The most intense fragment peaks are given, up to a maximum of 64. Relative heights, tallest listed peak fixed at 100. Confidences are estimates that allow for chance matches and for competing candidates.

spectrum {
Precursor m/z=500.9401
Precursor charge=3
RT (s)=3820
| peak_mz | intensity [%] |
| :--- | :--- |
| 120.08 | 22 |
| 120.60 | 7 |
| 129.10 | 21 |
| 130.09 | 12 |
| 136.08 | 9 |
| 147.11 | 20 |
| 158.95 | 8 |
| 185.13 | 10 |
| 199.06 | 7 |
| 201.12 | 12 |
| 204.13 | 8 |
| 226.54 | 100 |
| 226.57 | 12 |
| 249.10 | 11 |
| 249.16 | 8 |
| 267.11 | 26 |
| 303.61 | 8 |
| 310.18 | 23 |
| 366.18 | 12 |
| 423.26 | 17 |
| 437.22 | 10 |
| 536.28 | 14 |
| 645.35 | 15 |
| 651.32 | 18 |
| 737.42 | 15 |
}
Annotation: b(2) at 267.11, y(2) at 310.18, y(1)-H2O at 129.10, y(1) at 147.11, b(6) at 651.32, y(3) at 423.26, y(6) at 737.42, b(5) at 536.28, y(1)-NH3 at 130.09, b(3) at 366.18, SI internal at 201.12, b(2)-H2O at 249.10, b(4) at 437.22, imm Y at 136.08
Rank 1: EHVAVDLNSILYK
Certainty: 0.99
Could also be: -
Mods: none
Molecular formula: C68H109N17O21
Precursor mass error: +0.1 ppm
Explained intensity: 52%
Cleavages seen: 9 of 12
Precursor neutral mass: 1499.798 Da

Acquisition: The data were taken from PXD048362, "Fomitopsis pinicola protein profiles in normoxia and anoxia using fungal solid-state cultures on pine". This one is from Fomitopsis pinicola. The digest was prepared with trypsin. Acquired on Orbitrap Exploris 480.